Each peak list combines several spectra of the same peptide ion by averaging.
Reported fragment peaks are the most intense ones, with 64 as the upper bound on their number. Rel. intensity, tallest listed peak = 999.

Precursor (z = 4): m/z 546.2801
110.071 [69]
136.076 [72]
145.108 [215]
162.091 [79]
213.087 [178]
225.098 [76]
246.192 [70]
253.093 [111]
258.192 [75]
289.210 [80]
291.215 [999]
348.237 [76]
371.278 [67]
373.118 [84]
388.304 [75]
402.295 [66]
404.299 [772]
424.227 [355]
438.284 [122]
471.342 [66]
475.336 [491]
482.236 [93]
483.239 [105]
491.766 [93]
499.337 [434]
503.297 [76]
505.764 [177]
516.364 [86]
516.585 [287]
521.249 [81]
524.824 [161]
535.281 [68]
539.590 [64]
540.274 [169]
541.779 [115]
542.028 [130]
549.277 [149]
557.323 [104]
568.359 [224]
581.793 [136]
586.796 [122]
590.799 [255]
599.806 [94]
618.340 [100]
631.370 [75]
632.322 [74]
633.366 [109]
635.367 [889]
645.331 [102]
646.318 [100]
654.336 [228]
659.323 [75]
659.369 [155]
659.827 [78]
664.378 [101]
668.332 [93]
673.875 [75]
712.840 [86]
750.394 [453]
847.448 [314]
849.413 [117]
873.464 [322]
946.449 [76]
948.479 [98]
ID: (itraq4)-LLQC(cam)VDHSTHPDC(cam)ALK(itraq4) (high, 99%)
Monoisotopic mass: 2181.0914 Da; Share of listed intensity explained: 75%; Bond coverage: 15 of 15
Peaks accounted for: {"110.07": "Imm-H", "145.11": "intact tag", "213.09": "PD internal", "225.10": "HS internal", "253.09": "DH internal", "258.19": "b1", "291.22": "y1", "371.28": "b2", "373.12": "PDC(cam) internal", "404.30": "y2", "424.23": "y6(2+)", "471.34": "a3", "475.34": "y3", "499.34": "b3", "505.76": "b7(2+)", "516.59": "b12(3+)", "540.27": "b8-H2O(2+)", "541.78": "p-H2O(4+)", "542.03": "p-NH3(4+)", "549.28": "b8(2+)", "586.80": "y9(2+)", "590.80": "b9-H2O(2+)", "599.81": "b9(2+)", "618.34": "y4-NH3", "631.37": "a4", "635.37": "y4", "646.32": "y10-H2O(2+)", "659.32": "b10-H2O(2+)", "659.37": "b4", "659.83": "b10-NH3(2+)", "668.33": "b10(2+)", "712.84": "y11(2+)", "750.39": "y5", "847.45": "y6", "873.46": "b6", "946.45": "b15(2+)"}

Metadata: In terms of species, the sample is from Plasmodium falciparum. MS2 fragmentation method: HCD.